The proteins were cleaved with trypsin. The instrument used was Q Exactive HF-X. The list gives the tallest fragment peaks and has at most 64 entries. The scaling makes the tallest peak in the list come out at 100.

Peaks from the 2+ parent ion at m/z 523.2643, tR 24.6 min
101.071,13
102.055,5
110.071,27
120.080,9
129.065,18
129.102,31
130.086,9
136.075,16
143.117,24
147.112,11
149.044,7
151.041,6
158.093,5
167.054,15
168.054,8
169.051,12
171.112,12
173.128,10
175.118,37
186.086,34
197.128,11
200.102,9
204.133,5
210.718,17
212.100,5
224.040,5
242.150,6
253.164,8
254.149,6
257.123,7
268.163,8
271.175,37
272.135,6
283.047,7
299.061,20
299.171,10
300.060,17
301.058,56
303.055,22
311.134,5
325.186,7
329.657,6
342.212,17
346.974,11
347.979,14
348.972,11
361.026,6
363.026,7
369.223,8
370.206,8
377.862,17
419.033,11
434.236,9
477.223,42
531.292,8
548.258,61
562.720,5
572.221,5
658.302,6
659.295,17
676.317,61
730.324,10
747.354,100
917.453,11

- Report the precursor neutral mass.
  M = (m/z − 1.00728) × 2 = 1044.514 Da.

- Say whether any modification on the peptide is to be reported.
  No modification to report.

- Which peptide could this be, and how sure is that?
  GAGLAQAGMNR
Reliability: very strong
Alternatives: none

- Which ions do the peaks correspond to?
  m/z 101.071: a_2
m/z 129.065: b_2
m/z 143.117: internal-GL-CO
m/z 158.093: a_3
m/z 171.112: internal-GL
m/z 175.118: y_1
m/z 186.086: b_3
m/z 200.102: internal-AQ
m/z 242.150: internal-AGL
m/z 257.123: internal-QAG
m/z 271.175: a_4
m/z 272.135: y_2-NH3
m/z 299.171: b_4
m/z 342.212: a_5
m/z 370.206: b_5
m/z 477.223: y_4
m/z 548.258: y_5
m/z 659.295: y_6-NH3
m/z 676.317: y_6
m/z 730.324: y_7-NH3
m/z 747.354: y_7
m/z 917.453: y_9

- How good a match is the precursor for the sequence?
  Calculation gives m/z 523.2640, hence an error of +0.6 ppm.

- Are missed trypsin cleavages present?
  Missed sites: 0.

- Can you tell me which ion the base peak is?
  Identity of m/z 747.354: y_7 - the last 7 residues (AQAGMNR), charge 1+.

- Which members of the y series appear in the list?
  y1, y4, y5, y6, y7 and y9.